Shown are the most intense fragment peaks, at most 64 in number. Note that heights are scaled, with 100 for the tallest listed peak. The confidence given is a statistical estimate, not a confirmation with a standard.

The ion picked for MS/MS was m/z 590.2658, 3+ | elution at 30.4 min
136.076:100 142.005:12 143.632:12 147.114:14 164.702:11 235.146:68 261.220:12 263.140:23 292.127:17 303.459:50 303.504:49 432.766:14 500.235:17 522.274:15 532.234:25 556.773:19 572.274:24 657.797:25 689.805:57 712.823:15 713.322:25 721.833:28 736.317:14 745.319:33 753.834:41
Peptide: VYQSDLPEDDM[+15.9949]RER
Confidence: tentative
Precursor neutral mass: 1767.776 Da
Fragment matches: 532.234 y8++; 689.805 y11++; 753.834 y12++; 263.140 b2+; 657.797 y11-CH4SO++; 721.833 y12-CH4SO++; 745.319 y12-NH3++; 235.146 a2+; 292.127 internal YQ; 136.076 imm Y

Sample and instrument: The sample was sourced from Drosophila melanogaster. The study examines how synthetic foldamers that mimic double-stranded DNA affect the chromatin-bound proteome, with a focus on interference with the origin recognition complex. Drosophila cells were grown with 10 µM foldamer or without foldamer for 48 h, then separated into subcellular fractions for proteomic comparison. The sample: material: cultured cells; medium: Schneider's Drosophila medium; time: 48 h. Proteolysis: trypsin. Setup: Q Exactive HF, HCD.